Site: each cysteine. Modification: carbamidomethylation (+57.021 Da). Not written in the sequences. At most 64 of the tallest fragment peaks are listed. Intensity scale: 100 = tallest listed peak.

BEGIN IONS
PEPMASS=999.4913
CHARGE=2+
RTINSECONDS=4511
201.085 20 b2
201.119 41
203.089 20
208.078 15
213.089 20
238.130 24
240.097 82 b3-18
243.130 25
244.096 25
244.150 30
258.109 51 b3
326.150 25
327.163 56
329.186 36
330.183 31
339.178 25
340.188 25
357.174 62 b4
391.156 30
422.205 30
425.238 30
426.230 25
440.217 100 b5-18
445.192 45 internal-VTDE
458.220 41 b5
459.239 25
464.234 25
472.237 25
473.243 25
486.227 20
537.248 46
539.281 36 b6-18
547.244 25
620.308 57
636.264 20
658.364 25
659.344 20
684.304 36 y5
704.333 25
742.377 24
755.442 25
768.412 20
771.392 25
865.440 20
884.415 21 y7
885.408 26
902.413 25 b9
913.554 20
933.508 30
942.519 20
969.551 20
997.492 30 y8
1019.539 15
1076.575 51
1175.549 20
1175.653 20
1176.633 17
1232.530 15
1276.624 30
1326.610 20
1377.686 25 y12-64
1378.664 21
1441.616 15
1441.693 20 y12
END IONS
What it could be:
#1 [Acetyl]-ASGVTVTDEVITVFNEM[Oxidation]K (confident)
Mods: acetylation on the N-terminus and oxidation on M17
Monoisotopic mass: 1996.9663 Da
Bonds covered: 9 of 17
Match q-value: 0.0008
Precursor neutral mass: 1996.968 Da

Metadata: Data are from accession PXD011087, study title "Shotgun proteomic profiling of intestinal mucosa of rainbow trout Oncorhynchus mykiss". This one is from Oncorhynchus mykiss. The sample: material: posterior intestinal mucosa; treatment: Yersinia ruckeri biotype 2 (A7959-11) bath exposure; time: 3 days post exposure; extract: FASP tryptic digest. Proteins were digested with trypsin. Instrument: TripleTOF 5600.